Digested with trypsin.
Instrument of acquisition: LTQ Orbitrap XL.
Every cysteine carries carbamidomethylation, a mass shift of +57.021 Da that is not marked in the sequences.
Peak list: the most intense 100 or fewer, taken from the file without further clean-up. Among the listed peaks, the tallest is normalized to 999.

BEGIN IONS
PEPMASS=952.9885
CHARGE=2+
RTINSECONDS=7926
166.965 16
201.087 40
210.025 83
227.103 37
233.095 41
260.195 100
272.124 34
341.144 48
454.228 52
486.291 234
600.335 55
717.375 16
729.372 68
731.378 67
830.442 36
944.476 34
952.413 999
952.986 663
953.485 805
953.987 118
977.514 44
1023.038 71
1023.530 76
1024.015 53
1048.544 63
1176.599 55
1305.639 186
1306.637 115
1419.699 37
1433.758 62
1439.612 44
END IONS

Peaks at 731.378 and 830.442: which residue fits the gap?
Difference 99.064, in line with valine (V) (residue mass 99.068).

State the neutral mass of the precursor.
Result 1903.962 Da; calc: (m/z − 1.00728) × 2.

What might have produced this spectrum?
  AEASLKEQAFVMNPEIK [0.99]

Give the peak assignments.
201.087 [b2], 227.103 [PE internal], 260.195 [y2], 272.124 [b3], 341.144 [b4-18], 454.228 [b5-18], 486.291 [y4], 600.335 [b6], 717.375 [y12^2], 729.372 [b7], 731.378 [y6], 830.442 [y7], 944.476 [prec-17^2], 952.986 [prec^2], 953.485 [prec^2 M+1], 953.987 [prec^2 M+2], 977.514 [y8], 1048.544 [y9], 1176.599 [y10], 1305.639 [b12], 1306.637 [b12 M+1], 1419.699 [b13], 1433.758 [y12]

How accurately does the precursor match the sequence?
The calculated m/z equals 952.9930; accordingly, the error equals -4.7 ppm.

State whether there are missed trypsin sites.
1, C-terminal to K6.

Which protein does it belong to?
Elongation factor Ts (tsf, Q88MH9), residues 227 to 243.

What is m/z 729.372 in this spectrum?
The signal at m/z 729.372 corresponds to b7, namely the first 7 residues (AEASLKE), charge 1+.